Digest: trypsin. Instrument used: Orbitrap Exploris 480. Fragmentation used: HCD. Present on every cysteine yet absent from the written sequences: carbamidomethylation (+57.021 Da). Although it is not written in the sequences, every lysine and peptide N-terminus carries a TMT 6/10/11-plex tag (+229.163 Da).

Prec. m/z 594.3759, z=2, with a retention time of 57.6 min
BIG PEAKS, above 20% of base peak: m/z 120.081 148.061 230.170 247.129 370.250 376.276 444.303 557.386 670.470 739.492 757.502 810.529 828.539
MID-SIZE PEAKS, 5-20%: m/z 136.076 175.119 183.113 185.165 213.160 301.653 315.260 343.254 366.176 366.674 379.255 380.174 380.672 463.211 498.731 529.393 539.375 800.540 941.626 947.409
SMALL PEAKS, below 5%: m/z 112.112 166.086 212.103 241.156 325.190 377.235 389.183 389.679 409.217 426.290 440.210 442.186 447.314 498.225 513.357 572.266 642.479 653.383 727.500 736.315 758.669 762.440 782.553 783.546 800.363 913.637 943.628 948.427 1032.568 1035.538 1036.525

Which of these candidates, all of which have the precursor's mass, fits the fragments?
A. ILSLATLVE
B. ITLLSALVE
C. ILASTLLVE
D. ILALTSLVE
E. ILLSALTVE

Answer B: ITLLSALVE.

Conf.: high, 99%
Assigned peaks: 757.502 [b5] | 739.492 [b5-H2O] | 557.386 [b3] | 828.539 [b6] | 810.529 [b6-H2O] | 670.470 [b4] | 247.129 [y2] | 444.303 [b2] | 148.061 [y1] | 230.170 [intact tag] | 343.254 [b1] | 800.540 [a6] | 941.626 [b7] | 185.165 [int(LV-CO)] | 213.160 [int(LV)] | 529.393 [a3] | 315.260 [a1] | 539.375 [b3-H2O] | 642.479 [a4] | 426.290 [b2-H2O]